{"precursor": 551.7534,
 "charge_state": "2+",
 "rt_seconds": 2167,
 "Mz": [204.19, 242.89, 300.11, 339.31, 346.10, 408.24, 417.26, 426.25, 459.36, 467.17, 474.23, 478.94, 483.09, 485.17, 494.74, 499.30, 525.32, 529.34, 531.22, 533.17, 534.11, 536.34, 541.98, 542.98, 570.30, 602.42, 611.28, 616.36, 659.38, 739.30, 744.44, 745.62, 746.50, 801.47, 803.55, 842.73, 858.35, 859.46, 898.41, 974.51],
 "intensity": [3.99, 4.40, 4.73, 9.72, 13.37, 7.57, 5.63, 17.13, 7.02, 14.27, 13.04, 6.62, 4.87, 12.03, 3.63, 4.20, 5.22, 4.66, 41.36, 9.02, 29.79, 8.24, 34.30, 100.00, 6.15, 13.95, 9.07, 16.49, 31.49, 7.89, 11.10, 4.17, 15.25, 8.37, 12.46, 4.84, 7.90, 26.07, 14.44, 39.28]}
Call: GAGGGGSGAGGAGGGR 0.99
Mods: none
Formula: C40H67N19O18
Calculated mass: 1101.4911 Da
Precursor error: +1.0 ppm
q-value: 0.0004
Precursor neutral mass: 1101.492 Da
Residues whose order the peaks leave open: G1-A2, G13-R16
Ion assignments:
346.10  y4
417.26  y5
474.23  y6
531.22  y7
602.42  y8
659.38  y9
746.50  y10
803.55  y11
459.36  y13++
974.51  y14
300.11  b5
478.94  y14-H2O++
339.31  b6-H2O
426.25  b7-H2O
483.09  b8-H2O
611.28  b10-H2O
739.30  b12-H2O
542.98  precursor-H2O++

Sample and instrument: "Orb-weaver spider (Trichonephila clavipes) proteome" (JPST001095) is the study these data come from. The sample was prepared from Trichonephila clavipes. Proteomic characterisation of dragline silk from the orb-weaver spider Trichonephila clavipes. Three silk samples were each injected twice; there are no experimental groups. Sample details: material: dragline silk. Proteolytic enzyme: trypsin. Instrument | LTQ Orbitrap. MS2 resolution: low (0.5 m/z tolerance).